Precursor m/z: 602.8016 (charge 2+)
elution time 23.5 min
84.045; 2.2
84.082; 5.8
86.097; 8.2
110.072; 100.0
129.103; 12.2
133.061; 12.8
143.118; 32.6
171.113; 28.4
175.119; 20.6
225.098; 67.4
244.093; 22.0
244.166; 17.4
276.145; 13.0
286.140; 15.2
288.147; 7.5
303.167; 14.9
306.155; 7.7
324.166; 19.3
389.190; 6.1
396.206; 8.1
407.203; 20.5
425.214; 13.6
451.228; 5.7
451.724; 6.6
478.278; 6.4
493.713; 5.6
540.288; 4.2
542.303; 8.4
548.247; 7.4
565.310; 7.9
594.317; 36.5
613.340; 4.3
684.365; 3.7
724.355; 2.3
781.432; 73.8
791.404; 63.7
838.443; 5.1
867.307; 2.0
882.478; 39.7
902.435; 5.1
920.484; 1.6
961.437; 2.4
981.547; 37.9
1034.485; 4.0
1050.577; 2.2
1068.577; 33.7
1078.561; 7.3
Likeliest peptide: GLDQPESPHPK (secure, 99%)
PTMs: none | Molecular formula: C52H81N15O18 | Theoretical neutral mass: 1203.5884 Da | Precursor mass error: +0.2 ppm | Intensity explained: 41% | Backbone bonds with an ion: 6 of 10 | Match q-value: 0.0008 | Measured neutral mass: 1203.589 Da | Order not fixed by the main ion series: G1-L2, P5-E6, P8-H9, P10-K11
Matched peaks: 110.072 is imm(H); 791.404 is y7+; 143.118 is a2+; 171.113 is b2+; 244.166 is y2+; 286.140 is b3+; 129.103 is y1-H2O+; 86.097 is imm(L/I); 396.206 is y7++; 565.310 is y5+; 548.247 is int(PESPH); 451.724 is y8-NH3++; 478.278 is y4+; 84.082 is imm(K-NH3); 451.228 is y8-H2O++; 902.435 is y8-NH3+; 1034.485 is y9+; 961.437 is b9+; 84.045 is imm(E-H2O)
Apparently also in the isolation window: HSVTPAAPQAAR, charge 2, m/z 603.32; its peaks: 175.119 is y1+; 225.098 is b2+; 324.166 is b3+; 425.214 is b4+; 542.303 is y5+; 613.340 is y6+; 781.432 is y8+; 882.478 is y9+; 981.547 is y10+; 1068.577 is y11+

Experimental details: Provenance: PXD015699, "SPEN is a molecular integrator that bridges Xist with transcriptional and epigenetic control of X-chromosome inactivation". Material from Mus musculus was analysed. Experimental condition: material: nuclear extract; extract: GFP-trap immunoprecipitate. Cleaved with trypsin. Note that the data were acquired on Q Exactive HF-X with HCD fragmentation.